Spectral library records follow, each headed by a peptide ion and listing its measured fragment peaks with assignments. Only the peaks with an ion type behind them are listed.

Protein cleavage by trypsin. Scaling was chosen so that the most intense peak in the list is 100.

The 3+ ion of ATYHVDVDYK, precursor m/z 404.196
110.070	87	imm. H
129.101	100	y1-H2O+
136.076	49	imm. Y
145.097	33	a2+
147.113	43	y1+
310.177	63	y2+
352.161	7	int(HVD)
402.178	19	int(TYH)
425.203	9	y3+
639.298	18	y5+
738.367	28	y6+
875.426	44	y7+
1038.495	8	y8+
How sure: 0.99

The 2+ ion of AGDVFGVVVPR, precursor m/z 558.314
120.080	26	imm. F
244.095	55	b3+
255.148	25	y2-NH3+
272.173	57	y2+
371.242	9	y3+
470.308	20	y4+
569.374	10	y5+
626.398	83	y6+
773.467	100	y7+
872.522	11	y8+
1115.621	8	parent+
How sure: 0.99